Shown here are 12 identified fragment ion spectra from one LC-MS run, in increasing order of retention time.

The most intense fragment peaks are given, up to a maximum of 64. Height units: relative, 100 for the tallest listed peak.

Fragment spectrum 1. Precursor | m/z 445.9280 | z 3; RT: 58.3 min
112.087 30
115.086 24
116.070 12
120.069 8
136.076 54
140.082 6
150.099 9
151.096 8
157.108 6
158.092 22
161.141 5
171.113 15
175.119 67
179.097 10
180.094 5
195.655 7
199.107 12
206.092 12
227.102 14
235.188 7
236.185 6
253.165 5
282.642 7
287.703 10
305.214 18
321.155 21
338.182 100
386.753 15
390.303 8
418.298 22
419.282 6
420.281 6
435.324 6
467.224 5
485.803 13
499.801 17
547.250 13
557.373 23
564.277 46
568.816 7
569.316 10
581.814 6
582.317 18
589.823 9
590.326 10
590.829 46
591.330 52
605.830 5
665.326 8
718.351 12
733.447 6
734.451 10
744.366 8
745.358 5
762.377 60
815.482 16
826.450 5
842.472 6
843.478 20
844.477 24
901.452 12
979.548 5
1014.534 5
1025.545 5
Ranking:
#1 [TMTpro]-LRPTPEYR (high, 99%)
Monoisotopic mass: 1334.7631 Da
Precursor mass error: -0.7 ppm
Explained intensity: 59%
Protein's organism: Homo sapiens
Fragment matches: 112.087: imm. R-NH3, 136.076: imm. Y, 157.108: y1-H2O, 158.092: y1-NH3, 171.113: internal-PT-CO, 175.119: y1, 199.107: internal-PT, 227.102: internal-PE, 282.642: y4++, 287.703: b2++, 305.214: cleaved tag, 321.155: y2-NH3, 338.182: y2, 386.753: b4++, 390.303: a1, 418.298: b1, 467.224: y3, 499.801: b6++, 547.250: y4-NH3, 557.373: b2-NH3, 564.277: y4, 665.326: y5, 744.366: y6-H2O, 745.358: y6-NH3, 762.377: y6, 901.452: y7-NH3

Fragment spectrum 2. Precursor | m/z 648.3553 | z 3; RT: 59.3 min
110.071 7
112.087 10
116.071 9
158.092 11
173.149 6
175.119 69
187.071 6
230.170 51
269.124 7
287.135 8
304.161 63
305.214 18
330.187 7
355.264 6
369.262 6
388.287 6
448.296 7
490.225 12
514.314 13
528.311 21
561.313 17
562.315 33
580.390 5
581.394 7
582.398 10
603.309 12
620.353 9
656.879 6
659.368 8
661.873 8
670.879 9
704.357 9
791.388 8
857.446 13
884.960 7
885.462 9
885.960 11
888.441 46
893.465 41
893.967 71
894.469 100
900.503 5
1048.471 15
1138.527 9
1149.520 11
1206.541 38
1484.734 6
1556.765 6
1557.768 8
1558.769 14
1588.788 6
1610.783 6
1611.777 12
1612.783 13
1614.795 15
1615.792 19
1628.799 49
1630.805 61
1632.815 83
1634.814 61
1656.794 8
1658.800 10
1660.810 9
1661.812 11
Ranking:
#1 [TMTpro]-K[TMTpro]GTC[Carbamidomethyl]PSTLGEER (high, 99%)
Monoisotopic mass: 1942.0439 Da
Precursor mass error: +0.1 ppm
Explained intensity: 31%
Protein's organism: Homo sapiens
Fragment matches: 112.087: imm. R-NH3, 158.092: y1-NH3, 175.119: y1, 287.135: y2-NH3, 304.161: y2, 305.214: cleaved tag, 369.262: b1++, 448.296: b3++, 490.225: y4, 528.311: b4++, 603.309: y5, 620.353: b6++, 661.873: b7-H2O++, 670.879: b7++, 704.357: y6, 791.388: y7, 888.441: y8, 1048.471: y9, 1149.520: y10, 1206.541: y11

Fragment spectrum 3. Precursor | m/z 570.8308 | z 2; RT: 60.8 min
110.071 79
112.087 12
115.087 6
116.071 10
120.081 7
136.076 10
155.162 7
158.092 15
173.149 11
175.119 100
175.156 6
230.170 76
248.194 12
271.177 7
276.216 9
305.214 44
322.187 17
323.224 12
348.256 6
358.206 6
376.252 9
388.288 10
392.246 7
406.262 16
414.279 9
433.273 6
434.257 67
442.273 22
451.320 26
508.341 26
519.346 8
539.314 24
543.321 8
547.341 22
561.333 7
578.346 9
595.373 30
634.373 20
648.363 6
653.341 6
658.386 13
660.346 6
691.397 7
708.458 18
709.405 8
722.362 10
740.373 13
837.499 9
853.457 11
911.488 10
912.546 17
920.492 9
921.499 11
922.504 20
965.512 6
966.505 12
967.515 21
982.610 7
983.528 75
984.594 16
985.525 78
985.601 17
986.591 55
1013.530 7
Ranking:
#1 [TMTpro]-SSSSSLLR (fairly high, 90%)
Monoisotopic mass: 1139.6471 Da
Precursor mass error: -0.0 ppm
Explained intensity: 18%
Protein's organism: Homo sapiens
Fragment matches: 112.087: imm. R-NH3, 158.092: y1-NH3, 175.119: y1, 271.177: y2-NH3, 305.214: cleaved tag, 392.246: b1, 653.341: b4, 722.362: b5-H2O, 740.373: b5, 853.457: b6

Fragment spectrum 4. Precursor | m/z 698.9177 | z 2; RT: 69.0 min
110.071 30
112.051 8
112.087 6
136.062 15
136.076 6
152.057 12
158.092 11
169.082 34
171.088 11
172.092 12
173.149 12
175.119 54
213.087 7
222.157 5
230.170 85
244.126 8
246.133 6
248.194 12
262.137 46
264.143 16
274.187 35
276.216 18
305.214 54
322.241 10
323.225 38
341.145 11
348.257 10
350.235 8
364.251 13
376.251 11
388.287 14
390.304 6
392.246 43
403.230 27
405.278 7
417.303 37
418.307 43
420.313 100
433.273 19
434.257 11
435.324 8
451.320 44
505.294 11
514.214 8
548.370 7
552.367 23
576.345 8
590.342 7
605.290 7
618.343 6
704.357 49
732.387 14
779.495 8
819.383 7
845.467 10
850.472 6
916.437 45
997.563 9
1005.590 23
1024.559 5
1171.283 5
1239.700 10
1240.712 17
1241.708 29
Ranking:
#1 [TMTpro]-SPENLTK[TMTpro] (fairly high, 90%)
Monoisotopic mass: 1395.8219 Da
Precursor mass error: -0.7 ppm
Explained intensity: 19%
Protein's organism: Homo sapiens
Fragment matches: 305.214: cleaved tag, 364.251: a1, 392.246: b1, 451.320: y1, 552.367: y2, 590.342: a3, 618.343: b3, 732.387: b4, 779.495: y4, 845.467: b5, 1005.590: y6

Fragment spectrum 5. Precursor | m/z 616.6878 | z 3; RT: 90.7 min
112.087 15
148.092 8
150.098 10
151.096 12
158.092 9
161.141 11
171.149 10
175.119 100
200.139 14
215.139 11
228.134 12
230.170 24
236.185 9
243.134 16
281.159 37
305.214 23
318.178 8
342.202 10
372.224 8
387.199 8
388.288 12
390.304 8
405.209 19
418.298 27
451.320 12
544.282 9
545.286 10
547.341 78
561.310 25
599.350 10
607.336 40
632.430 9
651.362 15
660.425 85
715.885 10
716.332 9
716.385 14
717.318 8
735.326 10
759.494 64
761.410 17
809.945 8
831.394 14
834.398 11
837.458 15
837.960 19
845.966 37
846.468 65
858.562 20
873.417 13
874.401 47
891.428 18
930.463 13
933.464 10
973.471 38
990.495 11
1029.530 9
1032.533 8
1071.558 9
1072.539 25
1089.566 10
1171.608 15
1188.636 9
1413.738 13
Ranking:
#1 [TMTpro]-IEIVVVGTGDRTER (high, 99%)
Monoisotopic mass: 1847.0437 Da
Precursor mass error: -1.2 ppm
Explained intensity: 65%
Protein's organism: Homo sapiens
Fragment matches: 112.087: imm. R-NH3, 158.092: y1-NH3, 175.119: y1, 215.139: internal-EI-CO, 243.134: internal-EI, 281.159: y4++, 305.214: cleaved tag, 342.202: internal-EIV, 387.199: y3-H2O, 390.304: a1, 405.209: y3, 418.298: b1, 544.282: y4-NH3, 545.286: y10++, 547.341: b2, 561.310: y4, 632.430: a3, 651.362: y12++, 660.425: b3, 715.885: y13++, 716.332: y6-NH3, 716.385: y13++ iso1, 759.494: b4, 858.562: b5, 873.417: y8-H2O, 874.401: y8-NH3, 891.428: y8, 973.471: y9-NH3, 990.495: y9, 1071.558: y10-H2O, 1072.539: y10-NH3, 1089.566: y10, 1171.608: y11-NH3, 1188.636: y11, 1413.738: y13-NH3

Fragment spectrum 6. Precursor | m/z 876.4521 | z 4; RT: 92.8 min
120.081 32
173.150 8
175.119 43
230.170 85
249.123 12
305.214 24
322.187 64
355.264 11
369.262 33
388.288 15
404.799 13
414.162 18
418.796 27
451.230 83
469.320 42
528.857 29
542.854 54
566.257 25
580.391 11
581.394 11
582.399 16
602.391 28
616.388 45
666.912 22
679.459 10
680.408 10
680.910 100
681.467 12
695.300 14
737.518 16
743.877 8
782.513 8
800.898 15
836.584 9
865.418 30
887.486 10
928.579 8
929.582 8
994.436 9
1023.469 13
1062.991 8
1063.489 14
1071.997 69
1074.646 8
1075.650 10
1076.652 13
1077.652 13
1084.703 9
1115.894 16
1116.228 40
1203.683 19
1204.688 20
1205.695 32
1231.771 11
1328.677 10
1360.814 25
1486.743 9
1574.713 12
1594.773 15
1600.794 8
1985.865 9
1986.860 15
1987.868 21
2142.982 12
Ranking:
#1 [TMTpro]-K[TMTpro]VTFFEPGSGDENGTSNK[TMTpro]EDEFR (high, 99%)
Monoisotopic mass: 3501.7834 Da
Precursor mass error: -1.2 ppm
Explained intensity: 62%
Protein's organism: Homo sapiens
Fragment matches: 120.081: imm. F, 175.119: y1, 249.123: internal-TF, 305.214: cleaved tag, 322.187: y2, 369.262: b1++, 414.162: internal-PGSGD, 418.796: b2++, 451.230: y3, 469.320: b3++, 542.854: b4++, 566.257: y4, 616.388: b5++, 680.910: b6++, 695.300: y5, 737.518: b1, 743.877: y10++, 800.898: y11++, 836.584: b2, 865.418: y12++, 887.486: b11++, 1023.469: y16++, 1062.991: y17-H2O++, 1063.489: y17-NH3++, 1071.997: y17++, 1084.703: b4, 1231.771: b5, 1328.677: y8, 1360.814: b6, 1486.743: y10, 1600.794: y11, 2142.982: y17

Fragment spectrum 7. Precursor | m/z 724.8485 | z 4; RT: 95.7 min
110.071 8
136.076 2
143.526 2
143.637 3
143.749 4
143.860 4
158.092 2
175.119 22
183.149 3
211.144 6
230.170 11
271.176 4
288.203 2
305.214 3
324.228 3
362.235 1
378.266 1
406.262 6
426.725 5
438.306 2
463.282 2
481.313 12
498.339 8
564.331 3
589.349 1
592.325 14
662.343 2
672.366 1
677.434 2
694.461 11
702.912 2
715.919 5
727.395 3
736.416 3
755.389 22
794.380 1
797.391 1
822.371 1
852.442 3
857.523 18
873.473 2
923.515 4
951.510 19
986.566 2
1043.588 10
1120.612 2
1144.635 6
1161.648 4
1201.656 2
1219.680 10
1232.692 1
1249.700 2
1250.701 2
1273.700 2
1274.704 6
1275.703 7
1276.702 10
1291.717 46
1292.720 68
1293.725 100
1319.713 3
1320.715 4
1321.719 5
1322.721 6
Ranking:
#1 [TMTpro]-NGADC[Carbamidomethyl]PC[Carbamidomethyl]HQLDNLSHHFLIMGR (fairly high, 90%)
Monoisotopic mass: 2895.3652 Da
Precursor mass error: -0.1 ppm
Explained intensity: 9%
Protein's organism: Homo sapiens
Fragment matches: 110.071: imm. H, 158.092: y1-NH3, 175.119: y1, 305.214: cleaved tag, 589.349: y5, 662.343: b4, 736.416: y6, 794.380: a5, 822.371: b5, 873.473: y7

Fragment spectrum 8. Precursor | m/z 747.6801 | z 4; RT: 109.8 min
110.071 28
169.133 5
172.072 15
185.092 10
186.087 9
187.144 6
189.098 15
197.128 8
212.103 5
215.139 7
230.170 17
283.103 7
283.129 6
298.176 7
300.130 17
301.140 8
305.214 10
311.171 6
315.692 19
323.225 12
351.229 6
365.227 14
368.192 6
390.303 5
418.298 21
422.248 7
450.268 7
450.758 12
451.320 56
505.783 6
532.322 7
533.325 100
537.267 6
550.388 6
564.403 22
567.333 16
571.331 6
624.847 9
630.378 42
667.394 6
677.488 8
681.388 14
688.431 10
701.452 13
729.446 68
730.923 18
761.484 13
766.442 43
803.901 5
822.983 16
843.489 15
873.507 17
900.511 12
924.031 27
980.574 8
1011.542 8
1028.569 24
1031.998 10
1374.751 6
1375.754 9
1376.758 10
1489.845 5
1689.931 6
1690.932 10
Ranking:
#1 [TMTpro]-IDPVNGQITTIAVLDRESPNVK[TMTpro] (high, 99%)
Monoisotopic mass: 2986.6948 Da
Precursor mass error: -1.2 ppm
Explained intensity: 69%
Protein's organism: Homo sapiens
Fragment matches: 169.133: internal-PV-CO, 172.072: internal-NG, 185.092: internal-SP, 186.087: internal-GQ, 187.144: internal-IT-CO, 197.128: internal-PV, 212.103: internal-PN, 215.139: internal-IT, 300.130: internal-NGQ, 305.214: cleaved tag, 311.171: internal-PVN, 368.192: internal-PVNG, 390.303: a1, 418.298: b1, 451.320: y1, 533.325: b2, 550.388: y2, 567.333: y7++, 624.847: y8++, 630.378: b3, 681.388: y9++, 701.452: a4, 729.446: b4, 730.923: y10++, 761.484: y4, 766.442: y11++, 822.983: y12++, 843.489: b5, 873.507: y13++, 900.511: b6, 924.031: y14++, 980.574: y15++, 1011.542: b7-NH3, 1028.569: b7

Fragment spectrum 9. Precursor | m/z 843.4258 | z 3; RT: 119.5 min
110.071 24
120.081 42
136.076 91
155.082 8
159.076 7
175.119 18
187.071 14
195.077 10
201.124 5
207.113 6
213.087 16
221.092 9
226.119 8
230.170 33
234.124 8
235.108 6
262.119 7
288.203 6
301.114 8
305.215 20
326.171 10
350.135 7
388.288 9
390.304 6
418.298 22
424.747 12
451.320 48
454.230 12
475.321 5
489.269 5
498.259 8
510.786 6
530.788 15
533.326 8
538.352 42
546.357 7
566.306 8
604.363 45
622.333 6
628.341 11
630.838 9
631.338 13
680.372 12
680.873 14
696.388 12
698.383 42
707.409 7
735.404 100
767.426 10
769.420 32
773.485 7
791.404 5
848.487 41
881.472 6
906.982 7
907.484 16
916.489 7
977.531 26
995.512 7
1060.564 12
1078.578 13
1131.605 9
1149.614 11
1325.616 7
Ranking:
#1 [TMTpro]-LGEMIETAYGENFAC[Carbamidomethyl]SK[TMTpro] (high, 99%)
Monoisotopic mass: 2527.2584 Da
Precursor mass error: -1.1 ppm
Explained intensity: 66%
Protein's organism: Homo sapiens
Fragment matches: 120.081: imm. F, 136.076: imm. Y, 159.076: internal-GE-CO, 187.071: internal-GE, 207.113: internal-AY-CO, 221.092: internal-YG, 234.124: internal-NF-CO, 235.108: internal-AY, 262.119: internal-NF, 301.114: internal-GEN, 305.215: cleaved tag, 350.135: internal-YGE, 390.304: a1, 418.298: b1, 451.320: y1, 475.321: b2, 538.352: y2, 604.363: b3, 680.372: y3-H2O, 698.383: y3, 707.409: a4, 735.404: b4, 769.420: y4, 848.487: b5, 916.489: y5, 977.531: b6, 1060.564: b7-H2O, 1078.578: b7, 1131.605: b8-H2O, 1149.614: b8

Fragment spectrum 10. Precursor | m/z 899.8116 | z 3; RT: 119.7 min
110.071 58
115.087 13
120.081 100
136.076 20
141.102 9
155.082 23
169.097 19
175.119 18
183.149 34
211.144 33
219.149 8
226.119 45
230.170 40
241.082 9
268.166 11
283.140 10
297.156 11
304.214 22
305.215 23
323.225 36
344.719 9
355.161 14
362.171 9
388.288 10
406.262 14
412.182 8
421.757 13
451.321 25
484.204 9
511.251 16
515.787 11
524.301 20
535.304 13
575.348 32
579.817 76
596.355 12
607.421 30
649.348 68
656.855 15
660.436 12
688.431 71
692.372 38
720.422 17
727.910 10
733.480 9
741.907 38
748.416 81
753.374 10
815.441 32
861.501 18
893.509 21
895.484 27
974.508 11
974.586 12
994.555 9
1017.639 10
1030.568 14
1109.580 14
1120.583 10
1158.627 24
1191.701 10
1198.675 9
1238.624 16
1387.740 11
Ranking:
#1 [TMTpro]-TLTLC[Carbamidomethyl]HQPGAVFPLGPQEEVLS (fairly high, 90%)
Monoisotopic mass: 2696.4168 Da
Precursor mass error: -1.4 ppm
Explained intensity: 39%
Protein's organism: Homo sapiens
Fragment matches: 110.071: imm. H, 120.081: imm. F, 226.119: internal-PGA, 268.166: internal-PLG, 283.140: internal-QPG, 305.215: cleaved tag, 355.161: internal-PQE, 406.262: b1, 412.182: internal-GPQE, 484.204: internal-PQEE, 515.787: b6++, 579.817: b7++, 656.855: b9++, 692.372: b10++, 733.480: b4, 741.907: b11++, 815.441: b12++, 893.509: b5, 1030.568: b6, 1158.627: b7

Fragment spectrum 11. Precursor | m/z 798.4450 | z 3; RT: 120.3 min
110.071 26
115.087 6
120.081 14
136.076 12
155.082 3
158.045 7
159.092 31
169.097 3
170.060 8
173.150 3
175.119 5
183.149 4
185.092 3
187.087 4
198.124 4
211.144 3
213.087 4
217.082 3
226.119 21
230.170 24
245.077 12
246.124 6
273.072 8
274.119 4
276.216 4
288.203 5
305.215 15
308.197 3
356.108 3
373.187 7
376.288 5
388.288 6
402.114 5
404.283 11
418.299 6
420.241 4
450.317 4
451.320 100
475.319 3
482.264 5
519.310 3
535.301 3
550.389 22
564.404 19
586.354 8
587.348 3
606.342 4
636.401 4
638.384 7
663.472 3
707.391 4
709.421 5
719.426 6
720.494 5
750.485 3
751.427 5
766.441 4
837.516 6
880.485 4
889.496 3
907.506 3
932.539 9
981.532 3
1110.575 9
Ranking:
#1 [TMTpro]-DSVTLSWEPPLIDGGAK[TMTpro] (high, 99%)
Monoisotopic mass: 2392.3135 Da
Precursor mass error: -0.1 ppm
Explained intensity: 33%
Protein's organism: Homo sapiens
Fragment matches: 159.092: imm. W, 305.215: cleaved tag, 308.197: internal-PPL, 420.241: b1, 451.320: y1, 586.354: y9++, 606.342: b3, 636.401: y4, 707.391: b4, 751.427: y5, 889.496: b6-H2O, 907.506: b6

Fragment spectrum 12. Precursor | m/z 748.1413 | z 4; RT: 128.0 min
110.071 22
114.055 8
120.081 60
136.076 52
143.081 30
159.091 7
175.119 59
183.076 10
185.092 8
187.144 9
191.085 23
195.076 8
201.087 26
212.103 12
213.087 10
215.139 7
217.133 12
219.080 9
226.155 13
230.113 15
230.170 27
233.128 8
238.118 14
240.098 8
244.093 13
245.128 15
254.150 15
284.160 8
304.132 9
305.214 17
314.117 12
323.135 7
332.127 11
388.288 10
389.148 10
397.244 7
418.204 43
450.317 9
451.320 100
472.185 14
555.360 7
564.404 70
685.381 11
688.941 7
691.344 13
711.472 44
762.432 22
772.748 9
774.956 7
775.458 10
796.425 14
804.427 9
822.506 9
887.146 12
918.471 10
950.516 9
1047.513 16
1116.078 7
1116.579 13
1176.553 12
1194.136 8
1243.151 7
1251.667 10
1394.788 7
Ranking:
#1 [Acetyl]-ASMGTLAFDEYGRPFLIIK[TMTpro]DQDR (fairly high, 90%)
Monoisotopic mass: 2988.5340 Da
Precursor mass error: +0.7 ppm
Explained intensity: 35%
Protein's organism: Homo sapiens
Fragment matches: 114.055: b1, 120.081: imm. F, 136.076: imm. Y, 175.119: y1, 183.076: b2-H2O, 201.087: b2, 304.132: a3, 305.214: cleaved tag, 314.117: b3-H2O, 332.127: b3, 389.148: b4, 418.204: y3, 472.185: b5-H2O, 685.381: y14+++, 772.748: y16+++, 774.956: y10++, 775.458: y10++ iso1, 796.425: y17+++, 1194.136: y17++

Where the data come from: The sample was taken from Homo sapiens. enzyme=trypsin. Instrument and fragmentation method: Orbitrap Exploris 480, HCD.